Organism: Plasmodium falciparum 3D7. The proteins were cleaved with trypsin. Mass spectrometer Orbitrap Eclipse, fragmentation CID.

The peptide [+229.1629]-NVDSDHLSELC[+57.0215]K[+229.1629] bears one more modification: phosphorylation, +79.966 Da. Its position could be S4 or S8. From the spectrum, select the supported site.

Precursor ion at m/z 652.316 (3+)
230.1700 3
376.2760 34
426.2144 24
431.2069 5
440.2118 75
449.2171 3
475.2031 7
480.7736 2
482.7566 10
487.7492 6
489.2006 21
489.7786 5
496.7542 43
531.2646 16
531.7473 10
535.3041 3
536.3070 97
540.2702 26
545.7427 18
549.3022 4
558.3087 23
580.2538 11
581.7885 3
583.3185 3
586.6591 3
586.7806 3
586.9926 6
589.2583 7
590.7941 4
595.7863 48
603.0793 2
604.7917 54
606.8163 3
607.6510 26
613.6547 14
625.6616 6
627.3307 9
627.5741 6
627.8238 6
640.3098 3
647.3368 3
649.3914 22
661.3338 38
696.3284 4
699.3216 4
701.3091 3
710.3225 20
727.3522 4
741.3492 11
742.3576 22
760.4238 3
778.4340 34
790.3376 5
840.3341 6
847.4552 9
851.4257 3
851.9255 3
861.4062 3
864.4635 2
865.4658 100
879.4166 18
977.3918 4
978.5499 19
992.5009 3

The peptide is [+229.1629]-NVDS[+79.9663]DHLSELC[+57.0215]K[+229.1629], with the modification on S4. Modification at S4 explains b6++ at 489.2006, y5+ at 865.4658 and y6+ at 978.5499; modification at S8 does not.

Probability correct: 0.99
Fragment annotation:
865.4658,y5+
536.3070,y2+
440.2118,b6-H3PO4++
604.7917,b9-H3PO4++
496.7542,b7-H3PO4++
661.3338,b10-H3PO4++
778.4340,y4+
376.2760,y1+
540.2702,b8-H3PO4++
558.3087,b3+
649.3914,y3+
742.3576,b5-H3PO4+
489.2006,b6++
710.3225,b10++
978.5499,y6+
545.7427,b7++
879.4166,b6-H3PO4+
580.2538,b8-H2O++
741.3492,b11-H3PO4++
847.4552,y5-H2O+
627.3307,b4-H3PO4+
589.2583,b8++
840.3341,b5+
790.3376,b11++
489.7786,y6++
699.3216,y9++
549.3022,y7-H2O++
977.3918,b6+
230.1700,intact tag
606.8163,y8-H2O++
992.5009,b7-H3PO4+
760.4238,y4-H2O+
480.7736,y6-H2O++